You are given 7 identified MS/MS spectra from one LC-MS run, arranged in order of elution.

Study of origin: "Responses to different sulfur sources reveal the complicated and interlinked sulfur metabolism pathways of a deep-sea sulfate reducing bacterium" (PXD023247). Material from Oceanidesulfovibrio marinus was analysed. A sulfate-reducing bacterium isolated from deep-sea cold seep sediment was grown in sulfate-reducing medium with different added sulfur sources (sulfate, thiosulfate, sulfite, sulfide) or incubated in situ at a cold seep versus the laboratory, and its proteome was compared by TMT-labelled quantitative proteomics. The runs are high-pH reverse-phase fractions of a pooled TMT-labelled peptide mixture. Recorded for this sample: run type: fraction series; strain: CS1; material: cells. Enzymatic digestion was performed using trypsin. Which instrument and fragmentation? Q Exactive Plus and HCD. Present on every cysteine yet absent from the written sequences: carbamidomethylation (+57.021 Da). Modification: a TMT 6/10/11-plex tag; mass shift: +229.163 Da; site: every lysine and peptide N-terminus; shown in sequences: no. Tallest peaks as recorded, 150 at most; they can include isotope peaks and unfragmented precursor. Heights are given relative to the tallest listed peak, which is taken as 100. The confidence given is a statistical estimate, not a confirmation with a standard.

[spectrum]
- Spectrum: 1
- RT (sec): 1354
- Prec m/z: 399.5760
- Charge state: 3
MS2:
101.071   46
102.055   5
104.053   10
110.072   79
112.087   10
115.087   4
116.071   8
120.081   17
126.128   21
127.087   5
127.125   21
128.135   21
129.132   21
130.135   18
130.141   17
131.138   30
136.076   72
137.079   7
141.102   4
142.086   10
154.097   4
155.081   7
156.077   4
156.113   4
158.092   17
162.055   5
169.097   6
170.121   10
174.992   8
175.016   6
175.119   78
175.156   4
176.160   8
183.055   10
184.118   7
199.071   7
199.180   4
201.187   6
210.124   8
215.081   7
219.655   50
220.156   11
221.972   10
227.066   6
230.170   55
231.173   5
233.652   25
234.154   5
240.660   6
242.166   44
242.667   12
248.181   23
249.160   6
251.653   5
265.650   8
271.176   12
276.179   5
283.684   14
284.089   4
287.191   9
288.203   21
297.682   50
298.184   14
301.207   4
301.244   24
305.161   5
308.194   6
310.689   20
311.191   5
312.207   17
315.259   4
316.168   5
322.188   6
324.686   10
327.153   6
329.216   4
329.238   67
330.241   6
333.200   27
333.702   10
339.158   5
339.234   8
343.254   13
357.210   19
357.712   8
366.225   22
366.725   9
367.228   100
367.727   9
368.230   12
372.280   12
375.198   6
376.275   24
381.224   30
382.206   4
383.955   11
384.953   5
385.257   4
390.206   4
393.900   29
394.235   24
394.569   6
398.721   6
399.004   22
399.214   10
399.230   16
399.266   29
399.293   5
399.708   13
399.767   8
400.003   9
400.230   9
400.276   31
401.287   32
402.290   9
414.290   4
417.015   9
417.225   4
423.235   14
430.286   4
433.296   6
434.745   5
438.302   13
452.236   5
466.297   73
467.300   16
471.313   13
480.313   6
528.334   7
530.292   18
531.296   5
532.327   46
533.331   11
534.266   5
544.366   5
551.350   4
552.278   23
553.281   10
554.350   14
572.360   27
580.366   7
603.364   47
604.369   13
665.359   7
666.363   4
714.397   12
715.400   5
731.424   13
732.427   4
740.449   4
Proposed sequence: VHQAMLLR
Conf.: high
Modified residues: only the fixed ones
Chemical formula: C50[13C]4H94N15[15N]O12S
Mass error: -0.1 ppm
Matched intensity: 48%
Backbone bonds with an ion: 7 of 7
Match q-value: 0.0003
Identified fragments:
101.071 → immonium Q
104.053 → immonium M
110.072 → immonium H
112.087 → immonium R-NH3
126.128 → tag reporter
127.125 → tag reporter
128.135 → tag reporter
129.132 → tag reporter
130.135 → tag reporter
130.141 → tag reporter
131.138 → tag reporter
158.092 → y1-NH3
175.119 → y1
230.170 → cleaved tag
231.173 → cleaved tag M+1
233.652 → b2++
234.154 → b2++ M+1
271.176 → y2-NH3
288.203 → y2
297.682 → b3++
298.184 → b3++ M+1
301.244 → a1
316.168 → internal AML
324.686 → b4-NH3++
329.238 → b1
330.241 → b1 M+1
333.200 → b4++
333.702 → b4++ M+1
390.206 → b5-NH3++
393.900 → precursor-NH3+++
394.235 → precursor-NH3+++ M+1
394.569 → precursor-NH3+++ M+2
401.287 → y3
402.290 → y3 M+1
434.745 → y7++
438.302 → a2
466.297 → b2
467.300 → b2 M+1
532.327 → y4
533.331 → y4 M+1
603.364 → y5
604.369 → y5 M+1
714.397 → y6-NH3
715.400 → y6-NH3 M+1
731.424 → y6
732.427 → y6 M+1

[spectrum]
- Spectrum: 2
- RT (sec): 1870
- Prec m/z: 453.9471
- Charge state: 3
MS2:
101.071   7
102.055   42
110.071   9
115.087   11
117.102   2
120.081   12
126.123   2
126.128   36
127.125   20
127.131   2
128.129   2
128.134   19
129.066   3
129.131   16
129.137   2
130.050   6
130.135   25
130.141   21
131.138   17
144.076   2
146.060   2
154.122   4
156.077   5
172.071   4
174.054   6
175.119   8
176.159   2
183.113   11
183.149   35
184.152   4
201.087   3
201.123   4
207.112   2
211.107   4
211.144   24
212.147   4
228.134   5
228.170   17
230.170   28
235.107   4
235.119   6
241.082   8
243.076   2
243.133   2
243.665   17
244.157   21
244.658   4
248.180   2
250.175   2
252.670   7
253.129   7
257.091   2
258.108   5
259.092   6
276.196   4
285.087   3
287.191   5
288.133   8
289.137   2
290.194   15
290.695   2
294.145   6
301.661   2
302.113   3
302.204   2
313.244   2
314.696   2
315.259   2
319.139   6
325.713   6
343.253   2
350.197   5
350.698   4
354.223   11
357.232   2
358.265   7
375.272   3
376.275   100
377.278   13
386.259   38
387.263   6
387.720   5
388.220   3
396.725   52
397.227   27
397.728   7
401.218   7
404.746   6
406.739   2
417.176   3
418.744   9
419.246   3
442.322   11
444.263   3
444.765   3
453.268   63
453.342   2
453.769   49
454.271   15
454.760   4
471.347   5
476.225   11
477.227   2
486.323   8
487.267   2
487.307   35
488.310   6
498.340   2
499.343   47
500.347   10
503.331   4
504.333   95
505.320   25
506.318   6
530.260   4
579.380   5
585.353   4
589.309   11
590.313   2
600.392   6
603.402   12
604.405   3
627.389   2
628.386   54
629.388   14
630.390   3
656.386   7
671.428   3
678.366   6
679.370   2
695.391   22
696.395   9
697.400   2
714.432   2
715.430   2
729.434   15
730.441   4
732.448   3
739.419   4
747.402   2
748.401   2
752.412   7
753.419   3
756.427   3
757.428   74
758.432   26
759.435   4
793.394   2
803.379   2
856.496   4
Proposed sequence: GVLEEVQK
Conf.: high
Modified residues: only the fixed ones
Chemical formula: C55[13C]8H108N12[15N]2O18
Mass error: +1.4 ppm
Matched intensity: 55%
Backbone bonds with an ion: 7 of 7
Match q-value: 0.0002
Identified fragments:
101.071 → immonium Q
102.055 → immonium E
126.123 → tag reporter
126.128 → tag reporter
127.125 → tag reporter
127.131 → tag reporter
128.129 → tag reporter
128.134 → tag reporter
129.131 → tag reporter
129.137 → tag reporter
130.135 → tag reporter
130.141 → tag reporter
131.138 → tag reporter
228.134 → internal VQ
230.170 → cleaved tag
241.082 → internal EE-H2O
243.133 → internal LE
244.157 → y2-NH3++
244.658 → y2-NH3++ M+1
252.670 → y2++
259.092 → internal EE
287.191 → b1
302.204 → y3++
358.265 → a2
376.275 → y1
377.278 → y1 M+1
386.259 → b2
387.263 → b2 M+1
471.347 → a3
486.323 → y2-H2O
487.307 → y2-NH3
488.310 → y2-NH3 M+1
499.343 → b3
500.347 → b3 M+1
504.333 → y2
600.392 → a4
603.402 → y3
604.405 → y3 M+1
628.386 → b4
629.388 → b4 M+1
630.390 → b4 M+2
714.432 → y4-H2O
715.430 → y4-H2O M+1
729.434 → a5
730.441 → a5 M+1
732.448 → y4
739.419 → b5-H2O
757.428 → b5
758.432 → b5 M+1
759.435 → b5 M+2
856.496 → b6

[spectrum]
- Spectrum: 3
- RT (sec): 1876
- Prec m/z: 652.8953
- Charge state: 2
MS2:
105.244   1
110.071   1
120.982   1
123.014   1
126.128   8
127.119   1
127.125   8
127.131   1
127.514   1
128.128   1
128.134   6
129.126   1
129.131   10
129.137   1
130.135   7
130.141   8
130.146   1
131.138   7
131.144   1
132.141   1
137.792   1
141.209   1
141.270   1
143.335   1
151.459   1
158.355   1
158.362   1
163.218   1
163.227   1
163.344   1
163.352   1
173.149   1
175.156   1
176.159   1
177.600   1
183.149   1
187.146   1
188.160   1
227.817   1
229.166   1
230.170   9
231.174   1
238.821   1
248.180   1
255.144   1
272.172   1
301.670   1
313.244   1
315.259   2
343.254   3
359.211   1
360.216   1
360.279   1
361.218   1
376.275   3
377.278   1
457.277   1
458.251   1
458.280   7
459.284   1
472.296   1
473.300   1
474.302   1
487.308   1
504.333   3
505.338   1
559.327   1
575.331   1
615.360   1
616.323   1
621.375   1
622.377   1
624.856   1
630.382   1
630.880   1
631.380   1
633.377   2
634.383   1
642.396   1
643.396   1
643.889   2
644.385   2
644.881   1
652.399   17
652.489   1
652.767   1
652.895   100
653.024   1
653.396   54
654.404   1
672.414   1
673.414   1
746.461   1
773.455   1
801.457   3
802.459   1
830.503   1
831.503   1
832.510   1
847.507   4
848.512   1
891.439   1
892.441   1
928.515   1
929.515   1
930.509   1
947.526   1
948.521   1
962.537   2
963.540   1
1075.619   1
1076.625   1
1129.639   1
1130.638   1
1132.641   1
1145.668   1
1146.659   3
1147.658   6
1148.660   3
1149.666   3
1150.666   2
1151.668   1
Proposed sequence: LDTLEQK
Conf.: high
Modified residues: only the fixed ones
Chemical formula: C52[13C]8H103N11[15N]2O18
Mass error: +0.6 ppm
Matched intensity: 80%
Backbone bonds with an ion: 6 of 6
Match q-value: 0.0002
Identified fragments:
126.128 → tag reporter
127.119 → tag reporter
127.125 → tag reporter
127.131 → tag reporter
128.128 → tag reporter
128.134 → tag reporter
129.126 → tag reporter
129.131 → tag reporter
129.137 → tag reporter
130.135 → tag reporter
130.141 → tag reporter
130.146 → tag reporter
131.138 → tag reporter
131.144 → tag reporter
132.141 → tag reporter M+1
230.170 → cleaved tag
231.174 → cleaved tag M+1
315.259 → a1
343.254 → b1
376.275 → y1
377.278 → y1 M+1
458.280 → b2
459.284 → b2 M+1
487.308 → y2-NH3
504.333 → y2
505.338 → y2 M+1
559.327 → b3
615.360 → y3-H2O
633.377 → y3
634.383 → y3 M+1
643.889 → precursor-H2O++
652.895 → precursor++
653.396 → precursor++ M+1
672.414 → b4
673.414 → b4 M+1
746.461 → y4
773.455 → a5
801.457 → b5
802.459 → b5 M+1
847.507 → y5
848.512 → y5 M+1
929.515 → b6
962.537 → y6
963.540 → y6 M+1

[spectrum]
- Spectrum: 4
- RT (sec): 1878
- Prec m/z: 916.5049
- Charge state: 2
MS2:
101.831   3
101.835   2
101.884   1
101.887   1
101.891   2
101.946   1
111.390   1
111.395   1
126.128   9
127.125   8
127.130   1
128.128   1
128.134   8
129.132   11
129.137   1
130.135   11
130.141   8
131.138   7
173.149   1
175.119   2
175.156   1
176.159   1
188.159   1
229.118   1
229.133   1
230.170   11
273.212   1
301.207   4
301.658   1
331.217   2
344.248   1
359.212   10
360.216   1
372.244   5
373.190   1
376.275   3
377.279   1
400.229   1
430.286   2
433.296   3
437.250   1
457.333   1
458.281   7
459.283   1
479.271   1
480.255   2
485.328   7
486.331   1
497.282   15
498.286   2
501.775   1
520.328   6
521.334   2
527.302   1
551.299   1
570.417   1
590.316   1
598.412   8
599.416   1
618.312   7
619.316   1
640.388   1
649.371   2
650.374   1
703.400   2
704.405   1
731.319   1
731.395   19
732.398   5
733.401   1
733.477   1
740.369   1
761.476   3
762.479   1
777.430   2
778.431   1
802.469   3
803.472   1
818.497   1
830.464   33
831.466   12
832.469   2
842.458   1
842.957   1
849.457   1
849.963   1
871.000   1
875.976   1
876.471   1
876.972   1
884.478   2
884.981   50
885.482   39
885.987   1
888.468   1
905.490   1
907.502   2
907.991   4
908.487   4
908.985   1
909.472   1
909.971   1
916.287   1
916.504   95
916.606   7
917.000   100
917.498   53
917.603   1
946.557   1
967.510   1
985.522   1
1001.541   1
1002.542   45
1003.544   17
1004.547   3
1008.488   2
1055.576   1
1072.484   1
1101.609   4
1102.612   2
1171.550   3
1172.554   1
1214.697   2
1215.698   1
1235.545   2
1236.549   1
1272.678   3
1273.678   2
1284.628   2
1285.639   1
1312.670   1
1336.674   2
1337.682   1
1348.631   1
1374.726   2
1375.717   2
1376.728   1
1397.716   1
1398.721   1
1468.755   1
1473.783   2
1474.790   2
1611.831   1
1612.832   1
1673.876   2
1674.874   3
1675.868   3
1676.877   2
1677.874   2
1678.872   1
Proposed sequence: EVCLVPQQESGK
Conf.: high
Modified residues: only the fixed ones
Chemical formula: C73[13C]8H136N18[15N]2O25S
Mass error: +2.0 ppm
Matched intensity: 71%
Backbone bonds with an ion: 11 of 11
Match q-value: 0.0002
Identified fragments:
126.128 → tag reporter
127.125 → tag reporter
127.130 → tag reporter
128.128 → tag reporter
128.134 → tag reporter
129.132 → tag reporter
129.137 → tag reporter
130.135 → tag reporter
130.141 → tag reporter
131.138 → tag reporter
230.170 → cleaved tag
331.217 → a1
359.212 → b1
360.216 → b1 M+1
373.190 → internal VCL
376.275 → y1
377.279 → y1 M+1
430.286 → a2
433.296 → y2
458.281 → b2
459.283 → b2 M+1
501.775 → y7++
520.328 → y3
521.334 → y3 M+1
590.316 → a3
618.312 → b3
619.316 → b3 M+1
649.371 → y4
650.374 → y4 M+1
703.400 → a4
704.405 → a4 M+1
731.395 → b4
732.398 → b4 M+1
733.401 → b4 M+2
777.430 → y5
778.431 → y5 M+1
802.469 → a5
803.472 → a5 M+1
830.464 → b5
831.466 → b5 M+1
832.469 → b5 M+2
888.468 → y6-NH3
905.490 → y6
907.502 → precursor-H2O++
907.991 → precursor-NH3++
908.487 → precursor-NH3++ M+1
908.985 → precursor-NH3++ M+2
916.504 → precursor++
917.000 → precursor++ M+1
917.498 → precursor++ M+2
985.522 → y7-NH3
1002.542 → y7
1003.544 → y7 M+1
1004.547 → y7 M+2
1055.576 → b7
1101.609 → y8
1102.612 → y8 M+1
1214.697 → y9
1215.698 → y9 M+1
1312.670 → b9
1374.726 → y10
1473.783 → y11
1474.790 → y11 M+1
Likely also present: AALIYGQM(+15.99)NEPPGAR, 2+, precursor 916.98. Ions: y1 175.119, b2 372.244, y4 400.229, b3 485.328, y5 497.282, b4 598.412, y7 740.369, b5 761.476, b6 818.497, b7 946.557, y10 1072.484, y11 1235.545, b10 1336.674, y12 1348.631

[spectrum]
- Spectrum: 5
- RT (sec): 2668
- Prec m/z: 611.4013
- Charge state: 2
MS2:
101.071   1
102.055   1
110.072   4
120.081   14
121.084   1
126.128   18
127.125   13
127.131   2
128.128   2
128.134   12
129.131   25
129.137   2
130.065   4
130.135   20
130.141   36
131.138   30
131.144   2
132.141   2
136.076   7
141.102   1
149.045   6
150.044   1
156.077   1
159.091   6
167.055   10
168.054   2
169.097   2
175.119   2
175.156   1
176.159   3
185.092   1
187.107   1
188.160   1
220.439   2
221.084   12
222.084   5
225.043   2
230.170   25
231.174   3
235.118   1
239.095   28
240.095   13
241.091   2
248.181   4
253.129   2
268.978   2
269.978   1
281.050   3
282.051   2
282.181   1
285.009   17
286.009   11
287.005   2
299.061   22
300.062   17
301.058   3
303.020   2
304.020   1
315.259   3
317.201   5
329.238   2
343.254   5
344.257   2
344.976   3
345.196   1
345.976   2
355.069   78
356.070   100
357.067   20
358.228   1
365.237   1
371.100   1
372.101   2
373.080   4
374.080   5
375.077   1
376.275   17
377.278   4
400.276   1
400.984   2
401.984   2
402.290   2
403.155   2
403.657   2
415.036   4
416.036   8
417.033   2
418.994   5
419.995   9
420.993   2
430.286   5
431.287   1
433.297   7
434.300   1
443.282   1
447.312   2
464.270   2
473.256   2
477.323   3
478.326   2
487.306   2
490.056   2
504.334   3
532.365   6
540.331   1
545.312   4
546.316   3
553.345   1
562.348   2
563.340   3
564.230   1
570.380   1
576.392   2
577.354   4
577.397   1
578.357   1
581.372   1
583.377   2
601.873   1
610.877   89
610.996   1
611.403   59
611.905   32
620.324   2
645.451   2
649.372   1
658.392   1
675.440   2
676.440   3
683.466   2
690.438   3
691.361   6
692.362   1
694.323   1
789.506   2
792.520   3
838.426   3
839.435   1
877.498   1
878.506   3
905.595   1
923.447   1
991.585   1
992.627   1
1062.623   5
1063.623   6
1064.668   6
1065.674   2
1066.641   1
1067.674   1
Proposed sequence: SIFIVGK
Conf.: fairly high
Modified residues: only the fixed ones
Chemical formula: C53[13C]8H102N10[15N]2O13
Mass error: -1.5 ppm
Matched intensity: 35%
Backbone bonds with an ion: 6 of 6
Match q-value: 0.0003
Identified fragments:
120.081 → immonium F
121.084 → immonium F M+1
126.128 → tag reporter
127.125 → tag reporter
127.131 → tag reporter
128.128 → tag reporter
128.134 → tag reporter
129.131 → tag reporter
129.137 → tag reporter
130.135 → tag reporter
130.141 → tag reporter
131.138 → tag reporter
131.144 → tag reporter
132.141 → tag reporter M+1
230.170 → cleaved tag
231.174 → cleaved tag M+1
317.201 → b1
376.275 → y1
377.278 → y1 M+1
402.290 → a2
430.286 → b2
431.287 → b2 M+1
433.297 → y2
434.300 → y2 M+1
532.365 → y3
577.354 → b3
578.357 → b3 M+1
611.403 → precursor++
611.905 → precursor++ M+1
645.451 → y4
690.438 → b4
789.506 → b5
792.520 → y5
905.595 → y6

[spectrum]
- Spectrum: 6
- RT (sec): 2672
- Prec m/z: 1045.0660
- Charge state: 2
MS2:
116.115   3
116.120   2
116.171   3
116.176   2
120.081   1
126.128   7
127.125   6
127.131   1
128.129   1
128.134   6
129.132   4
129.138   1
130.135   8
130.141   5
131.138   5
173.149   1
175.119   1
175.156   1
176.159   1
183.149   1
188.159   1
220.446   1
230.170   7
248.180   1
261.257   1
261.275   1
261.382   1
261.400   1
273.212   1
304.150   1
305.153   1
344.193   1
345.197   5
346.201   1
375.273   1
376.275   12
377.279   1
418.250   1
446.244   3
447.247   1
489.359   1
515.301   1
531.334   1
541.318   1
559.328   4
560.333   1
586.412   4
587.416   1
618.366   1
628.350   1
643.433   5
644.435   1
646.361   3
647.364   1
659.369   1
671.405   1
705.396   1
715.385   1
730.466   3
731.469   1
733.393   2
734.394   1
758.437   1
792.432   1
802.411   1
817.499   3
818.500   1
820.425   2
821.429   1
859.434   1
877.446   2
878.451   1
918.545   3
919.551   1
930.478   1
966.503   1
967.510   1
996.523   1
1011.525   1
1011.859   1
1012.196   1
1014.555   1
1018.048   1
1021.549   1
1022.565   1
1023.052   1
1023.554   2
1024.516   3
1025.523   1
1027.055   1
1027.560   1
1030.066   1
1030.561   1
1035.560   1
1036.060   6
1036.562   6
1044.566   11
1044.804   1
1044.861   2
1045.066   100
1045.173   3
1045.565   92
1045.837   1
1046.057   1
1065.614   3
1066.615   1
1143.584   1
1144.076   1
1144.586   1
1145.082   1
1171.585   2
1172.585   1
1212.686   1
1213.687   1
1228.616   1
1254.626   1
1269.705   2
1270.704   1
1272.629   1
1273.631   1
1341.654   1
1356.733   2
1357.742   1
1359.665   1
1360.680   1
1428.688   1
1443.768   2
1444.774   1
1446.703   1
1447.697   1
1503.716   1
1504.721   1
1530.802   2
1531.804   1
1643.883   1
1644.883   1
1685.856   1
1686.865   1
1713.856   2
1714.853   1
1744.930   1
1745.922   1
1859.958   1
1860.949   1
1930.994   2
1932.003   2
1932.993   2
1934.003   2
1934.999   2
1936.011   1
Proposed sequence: DTLSSSGFFTSSGPIK
Conf.: high
Modified residues: only the fixed ones
Chemical formula: C88[13C]8H151N19[15N]2O30
Mass error: +1.4 ppm
Matched intensity: 85%
Backbone bonds with an ion: 15 of 15
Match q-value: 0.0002
Identified fragments:
120.081 → immonium F
126.128 → tag reporter
127.125 → tag reporter
127.131 → tag reporter
128.129 → tag reporter
128.134 → tag reporter
129.132 → tag reporter
129.138 → tag reporter
130.135 → tag reporter
130.141 → tag reporter
131.138 → tag reporter
230.170 → cleaved tag
345.197 → b1
346.201 → b1 M+1
376.275 → y1
377.279 → y1 M+1
418.250 → a2
446.244 → b2
447.247 → b2 M+1
489.359 → y2
531.334 → a3
541.318 → b3-H2O
559.328 → b3
560.333 → b3 M+1
586.412 → y3
587.416 → y3 M+1
618.366 → a4
628.350 → b4-H2O
643.433 → y4
644.435 → y4 M+1
646.361 → b4
647.364 → b4 M+1
705.396 → a5
715.385 → b5-H2O
730.466 → y5
731.469 → y5 M+1
733.393 → b5
734.394 → b5 M+1
792.432 → a6
802.411 → b6-H2O
817.499 → y6
818.500 → y6 M+1
820.425 → b6
821.429 → b6 M+1
859.434 → b7-H2O
877.446 → b7
878.451 → b7 M+1
918.545 → y7
919.551 → y7 M+1
996.523 → a8
1024.516 → b8
1025.523 → b8 M+1
1036.060 → precursor-H2O++
1036.562 → precursor-H2O++ M+1
1045.066 → precursor++
1045.565 → precursor++ M+1
1065.614 → y8
1066.615 → y8 M+1
1143.584 → a9
1171.585 → b9
1172.585 → b9 M+1
1212.686 → y9
1213.687 → y9 M+1
1254.626 → b10-H2O
1269.705 → y10
1270.704 → y10 M+1
1272.629 → b10
1273.631 → b10 M+1
1341.654 → b11-H2O
1356.733 → y11
1357.742 → y11 M+1
1359.665 → b11
1360.680 → b11 M+1
1428.688 → b12-H2O
1443.768 → y12
1444.774 → y12 M+1
1446.703 → b12
1447.697 → b12 M+1
1503.716 → b13
1504.721 → b13 M+1
1530.802 → y13
1531.804 → y13 M+1
1643.883 → y14
1644.883 → y14 M+1
1685.856 → a15
1686.865 → a15 M+1
1713.856 → b15
1714.853 → b15 M+1
1744.930 → y15
1745.922 → y15 M+1

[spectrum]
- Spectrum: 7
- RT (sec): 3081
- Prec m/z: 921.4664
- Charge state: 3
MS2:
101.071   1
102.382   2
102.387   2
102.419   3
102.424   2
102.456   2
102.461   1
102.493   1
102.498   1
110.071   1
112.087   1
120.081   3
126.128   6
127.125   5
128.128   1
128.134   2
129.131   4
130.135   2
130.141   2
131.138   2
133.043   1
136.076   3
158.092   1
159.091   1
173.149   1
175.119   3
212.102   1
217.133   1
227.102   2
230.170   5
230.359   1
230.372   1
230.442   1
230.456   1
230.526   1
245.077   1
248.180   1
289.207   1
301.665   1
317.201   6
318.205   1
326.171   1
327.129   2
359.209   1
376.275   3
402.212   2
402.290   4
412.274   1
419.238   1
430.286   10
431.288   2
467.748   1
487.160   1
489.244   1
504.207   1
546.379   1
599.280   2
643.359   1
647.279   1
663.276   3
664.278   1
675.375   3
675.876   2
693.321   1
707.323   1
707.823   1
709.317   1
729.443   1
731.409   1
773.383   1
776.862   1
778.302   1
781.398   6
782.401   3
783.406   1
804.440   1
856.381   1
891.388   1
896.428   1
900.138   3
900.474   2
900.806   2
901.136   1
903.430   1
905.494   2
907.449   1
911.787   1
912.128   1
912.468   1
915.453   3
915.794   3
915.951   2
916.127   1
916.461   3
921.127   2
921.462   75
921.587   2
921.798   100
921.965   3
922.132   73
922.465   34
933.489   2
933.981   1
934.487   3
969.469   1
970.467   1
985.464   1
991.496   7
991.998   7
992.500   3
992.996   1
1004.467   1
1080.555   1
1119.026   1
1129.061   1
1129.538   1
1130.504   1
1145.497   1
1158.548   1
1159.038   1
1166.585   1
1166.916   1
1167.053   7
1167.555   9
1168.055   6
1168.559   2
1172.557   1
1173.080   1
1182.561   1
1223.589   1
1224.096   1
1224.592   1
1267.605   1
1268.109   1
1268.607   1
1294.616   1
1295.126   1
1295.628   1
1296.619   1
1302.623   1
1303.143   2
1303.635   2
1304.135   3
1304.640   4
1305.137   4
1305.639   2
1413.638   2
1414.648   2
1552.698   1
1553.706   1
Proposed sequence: SIPGGYEFIRPSGFEDFQSPFR
Conf.: high
Modified residues: only the fixed ones
Chemical formula: C126[13C]4H185N30[15N]O36
Mass error: +2.6 ppm
Matched intensity: 80%
Backbone bonds with an ion: 11 of 21
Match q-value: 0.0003
Identified fragments:
101.071 → immonium Q
112.087 → immonium R-NH3
120.081 → immonium F
126.128 → tag reporter
127.125 → tag reporter
128.128 → tag reporter
128.134 → tag reporter
129.131 → tag reporter
130.135 → tag reporter
130.141 → tag reporter
131.138 → tag reporter
136.076 → immonium Y
158.092 → y1-NH3
175.119 → y1
212.102 → internal PGG
230.170 → cleaved tag
245.077 → internal ED
289.207 → a1
317.201 → b1
318.205 → b1 M+1
402.212 → y3-NH3
402.290 → a2
412.274 → b2-H2O
419.238 → y3
430.286 → b2
431.288 → b2 M+1
489.244 → y4-NH3
504.207 → internal PGGYE
675.375 → b10++
675.876 → b10++ M+1
707.323 → y12++
707.823 → y12++ M+1
776.862 → y13-NH3++
781.398 → y6
782.401 → y6 M+1
783.406 → y6 M+2
804.440 → b6
896.428 → y7
905.494 → a7
915.453 → y15++
915.951 → y15++ M+1
916.461 → y15++ M+2
921.462 → precursor+++
921.798 → precursor+++ M+1
922.132 → precursor+++ M+2
922.465 → precursor+++ M+3
933.489 → b7
991.496 → b16++
991.998 → b16++ M+1
992.500 → b16++ M+2
992.996 → b16++ M+3
1080.555 → b8
1129.061 → b18++
1158.548 → y20-NH3++
1167.053 → y20++
1167.555 → y20++ M+1
1168.055 → y20++ M+2
1168.559 → y20++ M+3
1223.589 → y21++
1224.096 → y21++ M+1
1224.592 → y21++ M+2
1413.638 → y12
1414.648 → y12 M+1
1552.698 → y13-NH3
1553.706 → y13-NH3 M+1